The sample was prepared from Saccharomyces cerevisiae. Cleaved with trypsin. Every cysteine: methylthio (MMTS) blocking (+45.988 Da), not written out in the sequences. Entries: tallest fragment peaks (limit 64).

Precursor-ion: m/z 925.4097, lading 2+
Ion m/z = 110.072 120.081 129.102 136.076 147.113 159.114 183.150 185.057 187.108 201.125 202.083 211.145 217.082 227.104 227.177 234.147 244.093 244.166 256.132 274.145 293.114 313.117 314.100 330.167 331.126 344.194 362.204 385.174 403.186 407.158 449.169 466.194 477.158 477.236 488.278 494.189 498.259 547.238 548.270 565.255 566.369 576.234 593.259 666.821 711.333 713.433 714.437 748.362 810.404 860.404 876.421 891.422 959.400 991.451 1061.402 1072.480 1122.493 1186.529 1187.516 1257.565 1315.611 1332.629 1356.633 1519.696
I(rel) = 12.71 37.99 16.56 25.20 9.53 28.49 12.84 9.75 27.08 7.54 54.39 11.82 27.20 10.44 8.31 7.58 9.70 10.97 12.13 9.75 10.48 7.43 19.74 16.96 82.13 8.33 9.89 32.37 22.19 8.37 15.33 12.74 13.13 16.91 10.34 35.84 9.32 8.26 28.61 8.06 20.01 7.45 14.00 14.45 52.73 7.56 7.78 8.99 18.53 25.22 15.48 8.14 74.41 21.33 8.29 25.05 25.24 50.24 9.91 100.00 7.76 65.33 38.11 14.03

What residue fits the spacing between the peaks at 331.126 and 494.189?
Gap of 163.063 observed, consistent with residue mass 163.063 for tyrosine (Y).

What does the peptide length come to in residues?
16 residues.

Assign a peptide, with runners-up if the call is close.
SNEYVANICVYADQSK
Match confidence: secure

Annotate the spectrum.
1257.565,y11+
331.126,b3+
959.400,y8+
202.083,b2+
711.333,y6+
1186.529,y10+
1356.633,y12+
494.189,b4+
548.270,y5+
136.076,imm Y
1072.480,y9+
314.100,b3-NH3+
810.404,y7+
477.236,y4+
129.102,y1-H2O+
1519.696,y13+
593.259,b5+
477.158,b4-NH3+
466.194,a4+
293.114,internal EY
362.204,y3+
185.057,b2-NH3+
244.093,internal NE
147.113,y1+
407.158,internal NEY
344.194,y3-H2O+
891.422,b8+
234.147,y2+
576.234,b5-NH3+
313.117,b3-H2O+

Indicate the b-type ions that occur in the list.
b2, b3, b4, b5 and b8.